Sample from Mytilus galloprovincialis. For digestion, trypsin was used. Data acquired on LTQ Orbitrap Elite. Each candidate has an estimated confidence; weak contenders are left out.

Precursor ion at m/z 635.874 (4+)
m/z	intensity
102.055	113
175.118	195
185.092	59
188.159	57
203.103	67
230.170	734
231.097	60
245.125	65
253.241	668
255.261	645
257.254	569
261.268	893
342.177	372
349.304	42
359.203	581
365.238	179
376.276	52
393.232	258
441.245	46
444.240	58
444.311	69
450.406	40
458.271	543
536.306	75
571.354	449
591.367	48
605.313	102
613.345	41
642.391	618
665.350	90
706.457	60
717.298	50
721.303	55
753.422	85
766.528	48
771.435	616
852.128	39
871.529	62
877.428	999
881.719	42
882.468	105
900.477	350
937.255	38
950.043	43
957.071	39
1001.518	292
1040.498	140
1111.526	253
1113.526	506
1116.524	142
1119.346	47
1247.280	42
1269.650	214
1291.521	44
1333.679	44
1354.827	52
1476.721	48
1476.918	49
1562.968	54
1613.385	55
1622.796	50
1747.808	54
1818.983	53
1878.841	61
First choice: (tmt)-K(tmt)K(tmt)PGQAGGQTEEALVPSR [0.99]
Modified residues: a TMT 6/10/11-plex tag on the N-terminus, a TMT 6/10/11-plex tag on K1 and a TMT 6/10/11-plex tag on K2
Intensity explained: 42%
Bonds covered: 9 of 17
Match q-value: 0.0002
Source protein: Tyrosine--tRNA ligase (MGAL_10B057028, A0A8B6CQ86)
Protein positions: 352-369
Organism: Mytilus galloprovincialis
Neutral mass: 2539.467 Da
Order taken from the database: K1-G8, P16-S17
Labelled peaks: 102.055 imm. E; 175.118 y1; 230.170 cleaved tag; 245.125 y2-NH3; 342.177 y3-NH3; 359.203 y3; 441.245 y4-NH3; 458.271 y4; 571.354 y5; 642.391 y6; 706.457 b8^2; 753.422 y7-H2O; 771.435 y7; 882.468 y8-H2O; 900.477 y8; 950.043 b12^2; 1001.518 y9